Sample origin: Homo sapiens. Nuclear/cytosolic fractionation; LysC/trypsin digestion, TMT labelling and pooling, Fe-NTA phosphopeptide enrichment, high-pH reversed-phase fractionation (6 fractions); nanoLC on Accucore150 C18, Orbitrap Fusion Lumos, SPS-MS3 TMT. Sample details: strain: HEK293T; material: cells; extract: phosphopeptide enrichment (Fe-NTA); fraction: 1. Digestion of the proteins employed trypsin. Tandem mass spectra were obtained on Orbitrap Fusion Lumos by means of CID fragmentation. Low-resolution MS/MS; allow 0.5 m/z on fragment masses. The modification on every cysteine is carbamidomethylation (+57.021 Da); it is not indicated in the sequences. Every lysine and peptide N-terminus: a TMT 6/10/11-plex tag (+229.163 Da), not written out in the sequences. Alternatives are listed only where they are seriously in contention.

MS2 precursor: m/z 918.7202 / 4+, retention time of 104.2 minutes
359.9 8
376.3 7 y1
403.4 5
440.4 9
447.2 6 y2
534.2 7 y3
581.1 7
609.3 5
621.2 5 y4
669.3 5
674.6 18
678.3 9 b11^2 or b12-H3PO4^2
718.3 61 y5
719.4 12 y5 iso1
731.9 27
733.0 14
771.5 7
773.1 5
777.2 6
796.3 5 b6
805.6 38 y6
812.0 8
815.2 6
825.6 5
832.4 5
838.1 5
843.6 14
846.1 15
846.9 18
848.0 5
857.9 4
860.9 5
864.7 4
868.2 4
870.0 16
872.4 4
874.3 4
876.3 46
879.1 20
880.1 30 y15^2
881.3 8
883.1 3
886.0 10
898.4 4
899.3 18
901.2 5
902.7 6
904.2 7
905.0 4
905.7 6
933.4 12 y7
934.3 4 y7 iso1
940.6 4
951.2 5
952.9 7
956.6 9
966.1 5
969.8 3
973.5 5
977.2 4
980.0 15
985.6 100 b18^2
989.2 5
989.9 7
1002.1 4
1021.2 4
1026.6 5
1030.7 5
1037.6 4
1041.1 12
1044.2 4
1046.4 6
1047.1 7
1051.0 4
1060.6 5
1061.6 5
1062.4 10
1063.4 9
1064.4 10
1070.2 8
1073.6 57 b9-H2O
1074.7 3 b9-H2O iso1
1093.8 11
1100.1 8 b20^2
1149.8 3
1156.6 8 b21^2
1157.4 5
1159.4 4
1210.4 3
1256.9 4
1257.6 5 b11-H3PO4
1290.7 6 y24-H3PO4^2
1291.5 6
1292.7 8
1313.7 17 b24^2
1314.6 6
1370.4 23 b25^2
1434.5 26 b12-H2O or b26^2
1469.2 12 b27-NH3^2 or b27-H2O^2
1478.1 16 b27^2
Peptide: HSVTAATPPPS[Phospho]PTSGESGDLLSNLLQSPSSAK (confidence 45%) / HSVTAAT[Phospho]PPPSPTSGESGDLLSNLLQSPSSAK (confidence 40%) / HS[Phospho]VTAATPPPSPTSGESGDLLSNLLQSPSSAK (confidence 5%)
Organism: Homo sapiens